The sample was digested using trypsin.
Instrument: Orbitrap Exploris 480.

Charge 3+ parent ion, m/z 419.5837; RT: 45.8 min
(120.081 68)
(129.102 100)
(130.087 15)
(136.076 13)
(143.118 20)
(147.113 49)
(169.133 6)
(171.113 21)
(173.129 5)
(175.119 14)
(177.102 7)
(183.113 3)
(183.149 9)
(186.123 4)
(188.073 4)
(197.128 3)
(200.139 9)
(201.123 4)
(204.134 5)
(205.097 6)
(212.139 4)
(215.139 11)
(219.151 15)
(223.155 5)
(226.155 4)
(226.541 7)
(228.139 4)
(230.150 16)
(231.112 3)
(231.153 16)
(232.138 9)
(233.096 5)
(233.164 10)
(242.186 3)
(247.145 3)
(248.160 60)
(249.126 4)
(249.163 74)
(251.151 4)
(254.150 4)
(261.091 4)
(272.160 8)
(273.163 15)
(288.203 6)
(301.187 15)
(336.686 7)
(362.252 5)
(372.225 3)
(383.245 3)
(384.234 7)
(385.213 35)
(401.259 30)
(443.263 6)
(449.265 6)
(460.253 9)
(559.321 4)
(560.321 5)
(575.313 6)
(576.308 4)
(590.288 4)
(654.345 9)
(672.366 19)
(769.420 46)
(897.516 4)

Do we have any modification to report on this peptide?
Modifications to report: none.

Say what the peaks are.
| m/z | ion |
|---|---|
| 120.081 | Imm-F |
| 175.119 | y1 |
| 219.151 | a2 |
| 247.145 | b2 |
| 288.203 | y2 |
| 336.686 | y6²⁺ |
| 385.213 | y7²⁺ |
| 449.265 | y8²⁺ |
| 575.313 | y5 |
| 672.366 | y6 |
| 769.420 | y7 |
| 897.516 | y8 |

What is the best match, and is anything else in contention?
VFIKPPSAELR
Conf.: almost certain

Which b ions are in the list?
b2.

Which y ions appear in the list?
y1, y2, y5, y6, y7 and y8.